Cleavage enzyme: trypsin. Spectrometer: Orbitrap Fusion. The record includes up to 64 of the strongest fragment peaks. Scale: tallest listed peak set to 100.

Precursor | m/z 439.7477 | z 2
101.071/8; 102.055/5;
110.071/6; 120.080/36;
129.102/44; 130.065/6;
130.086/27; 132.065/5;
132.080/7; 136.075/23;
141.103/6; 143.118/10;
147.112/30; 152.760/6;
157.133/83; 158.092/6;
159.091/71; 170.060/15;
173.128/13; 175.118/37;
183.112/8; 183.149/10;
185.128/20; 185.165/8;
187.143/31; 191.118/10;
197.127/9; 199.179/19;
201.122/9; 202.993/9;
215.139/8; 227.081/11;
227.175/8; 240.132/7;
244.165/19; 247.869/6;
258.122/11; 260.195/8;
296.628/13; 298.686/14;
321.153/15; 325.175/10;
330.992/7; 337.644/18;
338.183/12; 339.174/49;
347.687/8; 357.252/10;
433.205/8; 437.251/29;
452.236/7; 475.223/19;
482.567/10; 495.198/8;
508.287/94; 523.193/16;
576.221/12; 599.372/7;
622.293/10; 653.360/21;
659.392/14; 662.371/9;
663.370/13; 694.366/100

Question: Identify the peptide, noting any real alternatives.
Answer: {"ALWAVYR": "95%"}

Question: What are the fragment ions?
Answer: [(175.118, "y1"), (338.183, "y2"), (437.251, "y3"), (508.287, "y4"), (694.366, "y5"), (347.687, "y5^2"), (185.128, "b2"), (158.092, "y1-NH3"), (321.153, "y2-NH3"), (339.174, "y5-NH3^2"), (157.133, "a2"), (258.122, "int. WA"), (136.075, "immonium Y"), (159.091, "immonium W")]